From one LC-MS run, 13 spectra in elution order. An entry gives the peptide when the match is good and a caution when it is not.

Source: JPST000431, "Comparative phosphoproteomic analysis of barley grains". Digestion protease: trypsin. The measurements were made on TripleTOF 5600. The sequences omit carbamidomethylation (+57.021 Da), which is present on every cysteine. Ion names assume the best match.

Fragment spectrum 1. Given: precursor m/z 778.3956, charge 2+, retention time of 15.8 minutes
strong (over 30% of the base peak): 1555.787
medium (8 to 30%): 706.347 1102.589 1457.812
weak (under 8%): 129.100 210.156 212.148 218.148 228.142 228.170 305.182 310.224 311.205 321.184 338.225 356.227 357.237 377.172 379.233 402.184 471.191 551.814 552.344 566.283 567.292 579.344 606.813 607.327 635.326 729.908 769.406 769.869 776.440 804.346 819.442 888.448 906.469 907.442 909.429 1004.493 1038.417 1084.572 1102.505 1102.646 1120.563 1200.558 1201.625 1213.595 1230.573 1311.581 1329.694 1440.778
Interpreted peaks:
  129.100 y_1-H2O
  210.156 b_2-H2O
  218.148 y_2
  228.170 b_2
  305.182 y_3
  356.227 b_3
  552.344 b_5
  566.283 y_5
  706.347 y_7-H3PO4
  769.869 parent-NH3^2
  819.442 y_8-H3PO4
  906.469 y_9-H3PO4
  1102.589 y_11-H3PO4
  1200.558 y_11
  1311.581 y_12-NH3
  1329.694 y_13-H3PO4
Call: KVQPVSLAS[Phospho]FNSAK [very likely]

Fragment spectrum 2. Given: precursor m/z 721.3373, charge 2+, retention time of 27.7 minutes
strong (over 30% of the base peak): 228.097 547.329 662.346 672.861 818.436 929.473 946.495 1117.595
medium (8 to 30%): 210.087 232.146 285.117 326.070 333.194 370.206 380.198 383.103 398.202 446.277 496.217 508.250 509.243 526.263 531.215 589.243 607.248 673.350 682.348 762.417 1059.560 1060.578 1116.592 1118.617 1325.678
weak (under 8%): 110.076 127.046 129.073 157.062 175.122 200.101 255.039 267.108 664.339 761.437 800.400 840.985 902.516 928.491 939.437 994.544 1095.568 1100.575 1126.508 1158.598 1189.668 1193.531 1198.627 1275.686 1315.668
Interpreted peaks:
  157.062 b_2-H3PO4
  175.122 y_1
  228.097 b_3-H3PO4
  255.039 b_2
  285.117 b_4-H3PO4
  326.070 b_3
  333.194 y_3
  383.103 b_4
  398.202 b_5-H3PO4
  446.277 y_4
  526.263 b_6-H3PO4
  547.329 y_5
  662.346 y_6
  682.348 b_8-H3PO4
  818.436 y_8
  928.491 y_9-H2O
  929.473 y_9-NH3
  946.495 y_9
  1059.560 y_10
  1116.592 y_11
  1193.531 b_12-NH3
Call: SS[Phospho]AGLQGVDTLTGR [toss-up]; S[Phospho]SAGLQGVDTLTGR [toss-up]
These differ only in where the modification sits.

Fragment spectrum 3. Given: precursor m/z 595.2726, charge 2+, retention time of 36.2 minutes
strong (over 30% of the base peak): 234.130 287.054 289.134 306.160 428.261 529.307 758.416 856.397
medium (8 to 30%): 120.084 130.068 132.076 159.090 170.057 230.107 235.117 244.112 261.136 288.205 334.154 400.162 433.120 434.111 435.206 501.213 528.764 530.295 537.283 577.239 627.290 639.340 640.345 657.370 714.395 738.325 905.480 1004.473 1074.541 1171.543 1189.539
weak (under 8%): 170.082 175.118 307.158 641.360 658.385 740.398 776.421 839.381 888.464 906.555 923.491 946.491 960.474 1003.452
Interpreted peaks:
  120.084 imm. F
  159.090 imm. W
  175.118 y_1
  288.205 y_2
  306.160 a_2
  334.154 b_2
  428.261 y_4-H3PO4
  435.206 b_3
  529.307 y_5-H3PO4
  627.290 y_5
  657.370 y_6-H3PO4
  738.325 y_6-NH3
  758.416 y_7-H3PO4
  839.381 y_7-NH3
  856.397 y_7
  905.480 y_8-H3PO4
  1003.452 y_8
Call: WFTQTAS[Phospho]LR [very likely]; WFTQT[Phospho]ASLR [long shot]
These differ only in where the modification sits.

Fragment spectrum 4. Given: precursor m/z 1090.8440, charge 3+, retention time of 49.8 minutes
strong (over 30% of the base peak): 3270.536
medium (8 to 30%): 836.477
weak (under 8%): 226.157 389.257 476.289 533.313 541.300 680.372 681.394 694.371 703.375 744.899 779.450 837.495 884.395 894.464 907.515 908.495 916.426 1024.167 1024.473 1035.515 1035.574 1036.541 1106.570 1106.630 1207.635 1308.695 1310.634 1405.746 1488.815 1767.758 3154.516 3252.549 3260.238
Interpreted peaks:
  389.257 y_3
  476.289 y_4
  533.313 y_5
  541.300 b_5
  680.372 y_6
  694.371 y_14-H2O^2
  703.375 y_14^2
  744.899 y_15-H3PO4^2
  779.450 y_7
  836.477 y_8
  884.395 b_17-H3PO4^2
  894.464 b_8
  907.515 y_9
  916.426 y_18^2
  1035.574 y_10
  1207.635 y_12
  1308.695 y_13
  1310.634 b_12
  1405.746 y_14
  1488.815 y_15-H3PO4
  3270.536 parent
Call: LSPKDPQQDETAEGSTT[Phospho]PTTAQAGVFGSLTR [likely]; LSPKDPQQDETAEGS[Phospho]TTPTTAQAGVFGSLTR [long shot]
These differ only in where the modification sits.

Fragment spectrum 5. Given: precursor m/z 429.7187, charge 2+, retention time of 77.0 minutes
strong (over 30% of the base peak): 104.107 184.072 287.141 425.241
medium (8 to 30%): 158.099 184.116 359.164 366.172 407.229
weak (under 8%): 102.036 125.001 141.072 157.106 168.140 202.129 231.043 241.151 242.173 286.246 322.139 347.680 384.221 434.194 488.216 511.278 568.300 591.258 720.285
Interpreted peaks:
  407.229 b_4-H2O
  425.241 b_4
  434.194 y_4
Call: [Gln->pyro-Glu]-QLISDSGR [toss-up]

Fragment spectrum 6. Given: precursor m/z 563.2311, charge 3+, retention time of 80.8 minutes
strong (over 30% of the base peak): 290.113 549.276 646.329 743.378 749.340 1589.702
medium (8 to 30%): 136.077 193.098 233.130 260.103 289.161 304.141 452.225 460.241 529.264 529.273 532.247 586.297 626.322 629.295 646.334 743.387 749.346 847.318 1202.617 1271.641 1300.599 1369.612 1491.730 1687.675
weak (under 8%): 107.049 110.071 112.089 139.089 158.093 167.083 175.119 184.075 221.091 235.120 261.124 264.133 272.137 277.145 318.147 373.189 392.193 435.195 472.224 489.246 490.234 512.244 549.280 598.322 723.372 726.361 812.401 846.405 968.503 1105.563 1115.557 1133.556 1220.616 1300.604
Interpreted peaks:
  110.071 imm. H
  136.077 imm. Y
  158.093 y_1-NH3
  175.119 y_1
  193.098 a_2
  221.091 b_2
  272.137 y_3-NH3
  289.161 y_3
  290.113 b_3-H3PO4
  318.147 internal-PYG
  435.195 y_4-NH3
  452.225 y_4
  532.247 y_5-NH3
  549.280 y_5
  629.295 y_6-NH3
  646.329 y_6
  726.361 y_7-NH3
  743.387 y_7
  812.401 y_8-H3PO4
  847.318 b_7-H3PO4
  968.503 y_9-H3PO4
  1105.563 y_10-H3PO4
  1202.617 y_11-H3PO4
  1300.599 y_11
  1369.612 y_12-H3PO4
  1687.675 parent
Call: GYS[Phospho]PHRS[Phospho]PPPYGGR [near certain]

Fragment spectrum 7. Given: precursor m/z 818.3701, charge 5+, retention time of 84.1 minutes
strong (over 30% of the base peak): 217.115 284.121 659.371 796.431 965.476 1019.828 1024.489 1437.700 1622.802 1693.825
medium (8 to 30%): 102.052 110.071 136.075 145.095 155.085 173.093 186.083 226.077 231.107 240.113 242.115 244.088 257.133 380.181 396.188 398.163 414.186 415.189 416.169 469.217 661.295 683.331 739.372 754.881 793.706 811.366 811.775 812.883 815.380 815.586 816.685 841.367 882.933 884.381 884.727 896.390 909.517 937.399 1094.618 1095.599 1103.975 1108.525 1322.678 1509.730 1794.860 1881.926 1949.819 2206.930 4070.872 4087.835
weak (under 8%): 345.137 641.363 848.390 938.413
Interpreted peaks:
  110.071 imm. H
  145.095 a_2
  173.093 b_2
  284.121 b_3-H2O
  398.163 b_4-H2O
  641.363 y_7-H2O
  659.371 y_7
  754.881 y_15^2
  796.431 y_8
  884.381 b_9
  909.517 y_9
  937.399 b_10-H2O
  1103.975 b_21^2
  1322.678 y_13
  1437.700 y_14
  1622.802 y_16
  1693.825 y_17
  1794.860 y_18
  1881.926 y_19
  1949.819 b_19
  2206.930 b_21
  4087.835 parent
Call: ATENPADNAAHKDDQGNAEEQSTANADNNGQIHPGASTVK [very likely]

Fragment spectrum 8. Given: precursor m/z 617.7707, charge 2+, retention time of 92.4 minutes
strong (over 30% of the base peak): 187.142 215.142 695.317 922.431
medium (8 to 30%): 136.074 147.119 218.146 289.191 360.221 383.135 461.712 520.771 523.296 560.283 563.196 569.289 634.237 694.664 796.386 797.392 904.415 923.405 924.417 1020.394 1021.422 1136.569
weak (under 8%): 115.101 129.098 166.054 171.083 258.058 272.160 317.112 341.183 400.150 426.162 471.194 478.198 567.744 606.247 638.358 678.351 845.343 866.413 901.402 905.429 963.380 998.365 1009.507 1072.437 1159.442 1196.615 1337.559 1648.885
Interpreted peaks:
  136.074 imm. Y
  187.142 a_2
  215.142 b_2
  218.146 y_2
  272.160 b_3
  289.191 y_3
  341.183 b_4-H3PO4
  360.221 y_4
  461.712 y_10-H3PO4^2
  523.296 y_5
  796.386 y_8
  922.431 y_10-H3PO4
  963.380 y_9
  1020.394 y_10
Call: TLGS[Phospho]TGDYAAAK [near certain]

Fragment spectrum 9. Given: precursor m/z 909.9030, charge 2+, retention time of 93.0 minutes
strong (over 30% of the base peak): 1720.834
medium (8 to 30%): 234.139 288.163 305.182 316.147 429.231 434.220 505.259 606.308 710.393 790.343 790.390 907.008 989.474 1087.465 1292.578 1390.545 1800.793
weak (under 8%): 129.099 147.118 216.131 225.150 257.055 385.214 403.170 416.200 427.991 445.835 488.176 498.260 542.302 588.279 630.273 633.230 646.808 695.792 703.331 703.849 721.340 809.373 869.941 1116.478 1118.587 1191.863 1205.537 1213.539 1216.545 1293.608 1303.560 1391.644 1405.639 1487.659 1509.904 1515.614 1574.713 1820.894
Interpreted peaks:
  216.131 y_2-H2O
  305.182 y_3
  316.147 b_3
  429.231 b_4
  434.220 y_4
  498.260 b_5-H2O
  505.259 y_5
  606.308 y_6
  646.808 y_13-H3PO4^2
  695.792 y_13^2
  703.331 y_7-H2O
  721.340 y_7
  790.343 y_8-H3PO4
  989.474 y_10-H3PO4
  1087.465 y_10
  1292.578 y_13-H3PO4
  1303.560 y_12
  1487.659 b_15-H3PO4
  1574.713 b_16-H3PO4
Call: SDLISSEAKS[Phospho]DTAEASK [near certain]

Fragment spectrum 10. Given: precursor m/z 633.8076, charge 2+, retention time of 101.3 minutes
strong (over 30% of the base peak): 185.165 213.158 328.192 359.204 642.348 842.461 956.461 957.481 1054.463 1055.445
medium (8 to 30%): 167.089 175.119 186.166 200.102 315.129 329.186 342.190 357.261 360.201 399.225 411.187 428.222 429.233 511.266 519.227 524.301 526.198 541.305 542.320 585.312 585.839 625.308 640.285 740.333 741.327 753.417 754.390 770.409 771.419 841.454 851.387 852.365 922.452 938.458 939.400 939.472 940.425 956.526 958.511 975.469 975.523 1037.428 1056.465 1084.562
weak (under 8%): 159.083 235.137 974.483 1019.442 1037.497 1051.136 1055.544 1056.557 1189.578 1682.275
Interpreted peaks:
  175.119 y_1
  185.165 a_2
  186.166 a_2 isotope
  213.158 b_2
  315.129 internal-DAQ
  328.192 b_3
  359.204 y_3
  399.225 b_4
  428.222 y_4-H3PO4
  519.227 y_9-NH3^2
  526.198 y_4
  541.305 y_5-H3PO4
  642.348 y_6-H3PO4
  740.333 y_6
  770.409 y_7-H3PO4
  841.454 y_8-H3PO4
  956.461 y_9-H3PO4
  1037.428 y_9-NH3
  1054.463 y_9
  1055.544 y_10-H3PO4
Call: LVDAQTLS[Phospho]PSR [near certain]

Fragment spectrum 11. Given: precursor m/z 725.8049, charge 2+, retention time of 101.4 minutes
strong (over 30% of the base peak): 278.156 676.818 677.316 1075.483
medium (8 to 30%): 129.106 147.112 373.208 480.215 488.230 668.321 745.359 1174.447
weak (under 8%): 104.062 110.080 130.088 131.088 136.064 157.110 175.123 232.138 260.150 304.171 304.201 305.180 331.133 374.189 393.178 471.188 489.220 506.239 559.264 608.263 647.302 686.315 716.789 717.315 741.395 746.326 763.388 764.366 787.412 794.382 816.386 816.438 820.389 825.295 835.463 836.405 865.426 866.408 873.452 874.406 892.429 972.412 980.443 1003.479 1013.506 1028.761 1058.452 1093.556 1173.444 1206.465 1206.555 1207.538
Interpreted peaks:
  130.088 y_1-NH3
  147.112 y_1
  278.156 y_2
  304.171 b_2
  393.178 y_3
  480.215 y_4
  488.230 b_4-H3PO4
  559.264 b_5-H3PO4
  608.263 y_5
  676.818 parent-H3PO4^2
  716.789 parent-H2O^2
  745.359 b_7-H3PO4
  794.382 y_7
  980.443 y_9
  1075.483 b_10-H3PO4
  1173.444 b_10
Call: RFS[Phospho]DASVQSDMK [likely]; RFSDAS[Phospho]VQSDMK [long shot]
These differ only in where the modification sits.

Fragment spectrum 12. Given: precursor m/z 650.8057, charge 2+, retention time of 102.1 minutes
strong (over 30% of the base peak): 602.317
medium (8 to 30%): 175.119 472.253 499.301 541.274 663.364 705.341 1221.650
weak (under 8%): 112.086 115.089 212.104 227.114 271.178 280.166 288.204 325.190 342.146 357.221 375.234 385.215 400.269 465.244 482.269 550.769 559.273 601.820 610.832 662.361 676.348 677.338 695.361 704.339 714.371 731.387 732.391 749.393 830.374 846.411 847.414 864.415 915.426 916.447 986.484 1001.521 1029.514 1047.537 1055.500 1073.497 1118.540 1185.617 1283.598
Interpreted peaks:
  112.086 imm. R-NH3
  175.119 y_1
  271.178 y_2-NH3
  288.204 y_2
  325.190 internal-PNL
  357.221 b_3
  385.215 y_3-NH3
  472.253 b_4
  482.269 y_4-NH3
  499.301 y_4
  541.274 b_5-H3PO4
  601.820 parent-H3PO4^2
  662.361 y_5
  704.339 b_6-H3PO4
  731.387 y_6-H3PO4
  846.411 y_7-H3PO4
  915.426 b_8-H3PO4
Call: ISRDS[Phospho]YPNLR [very likely]

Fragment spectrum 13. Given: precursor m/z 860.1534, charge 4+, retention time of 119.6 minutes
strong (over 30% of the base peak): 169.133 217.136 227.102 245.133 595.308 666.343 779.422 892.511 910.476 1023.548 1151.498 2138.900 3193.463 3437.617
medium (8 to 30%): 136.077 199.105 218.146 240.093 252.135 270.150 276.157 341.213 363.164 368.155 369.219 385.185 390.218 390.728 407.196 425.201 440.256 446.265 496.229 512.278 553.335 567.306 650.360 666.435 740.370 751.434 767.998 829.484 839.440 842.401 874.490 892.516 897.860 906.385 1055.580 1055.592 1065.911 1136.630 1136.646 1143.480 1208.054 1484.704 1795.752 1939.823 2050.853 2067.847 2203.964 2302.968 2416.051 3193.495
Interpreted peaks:
  136.077 imm. Y
  217.136 a_2
  227.102 internal-PE
  245.133 b_2
  276.157 y_2
  385.185 internal-QQQ
  440.256 internal-PTAVA
  446.265 y_4
  553.335 internal-PTAVAL
  595.308 internal-PEPTAV
  740.370 b_7
  767.998 y_19^3
  839.440 b_8
  897.860 y_15-NH3^2
  906.385 y_15^2
  910.476 b_9
  1023.548 b_10
  1136.646 b_11
  1151.498 y_19^2
  1208.054 y_20^2
  1939.823 y_16
  2050.853 y_17-NH3
  2067.847 y_17
  2138.900 y_18
  2203.964 y_19-H3PO4
  3193.463 y_28
  3193.495 b_29-H3PO4
  3437.617 parent
Call: LMPEPTAVALLYAQQQQQLM[Oxidation]HDNMGS[Phospho]GIEK [toss-up]; LMPEPTAVALLYAQQQQQLMHDNM[Oxidation]GS[Phospho]GIEK [long shot]; LMPEPTAVALLY[Phospho]AQQQQQLMHDNM[Oxidation]GSGIEK [long shot]
These differ only in where the modification sits.